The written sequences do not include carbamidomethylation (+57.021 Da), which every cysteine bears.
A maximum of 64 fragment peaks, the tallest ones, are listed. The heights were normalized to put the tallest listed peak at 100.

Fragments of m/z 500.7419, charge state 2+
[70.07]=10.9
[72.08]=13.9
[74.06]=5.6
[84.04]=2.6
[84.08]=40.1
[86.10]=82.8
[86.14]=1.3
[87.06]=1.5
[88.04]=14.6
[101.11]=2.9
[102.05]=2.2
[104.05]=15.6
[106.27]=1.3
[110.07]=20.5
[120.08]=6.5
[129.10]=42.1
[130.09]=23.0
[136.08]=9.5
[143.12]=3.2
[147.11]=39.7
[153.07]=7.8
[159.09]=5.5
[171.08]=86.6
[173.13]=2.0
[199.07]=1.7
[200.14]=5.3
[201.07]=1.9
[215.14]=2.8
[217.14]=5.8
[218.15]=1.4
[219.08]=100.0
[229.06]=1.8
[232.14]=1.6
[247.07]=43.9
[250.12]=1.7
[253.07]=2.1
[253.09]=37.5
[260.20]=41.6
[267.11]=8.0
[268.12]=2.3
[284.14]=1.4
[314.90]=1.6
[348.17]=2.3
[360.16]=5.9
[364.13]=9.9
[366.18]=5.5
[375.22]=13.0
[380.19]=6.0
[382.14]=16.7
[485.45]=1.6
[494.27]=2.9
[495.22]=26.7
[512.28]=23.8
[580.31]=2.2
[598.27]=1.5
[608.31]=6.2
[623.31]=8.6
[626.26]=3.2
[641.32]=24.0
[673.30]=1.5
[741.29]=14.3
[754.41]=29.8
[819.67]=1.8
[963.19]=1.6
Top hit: DMLEHDLK (0.99)
Modified residues: none
Chemical formula: C42H69N11O15S
Backbone bonds with an ion: 6 of 7
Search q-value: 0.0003
Source protein: GDP-mannose 4,6-dehydratase (gmd, A0A7K1NZT1)
Protein positions: 354-361
Protein's organism: Helicobacter pylori
Observed mass: 999.469 Da
Order taken from the database: D1-M2
Peaks accounted for:
219.08: a2
86.10: L/I immonium
247.07: b2
129.10: y1-H2O
260.20: y2
84.08: K-NH3 immonium
147.11: y1
253.09: internal-HD
754.41: y6
495.22: internal-LEHD
641.32: y5
512.28: y4
130.09: y1-NH3
110.07: H immonium
382.14: internal-EHD
104.05: M immonium
88.04: a1
741.29: b6
375.22: y3
364.13: internal-EHD-H2O
623.31: y5-H2O
267.11: internal-EH
380.19: internal-LEH
360.16: b3
366.18: internal-HDL
626.26: b5
101.11: K immonium
494.27: y4-H2O
84.04: E-H2O immonium
102.05: E immonium
229.06: b2-H2O
598.27: a5

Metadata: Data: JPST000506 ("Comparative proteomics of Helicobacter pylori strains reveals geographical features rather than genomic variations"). Experimental condition: organism: Helicobacter pylori. Digest: trypsin.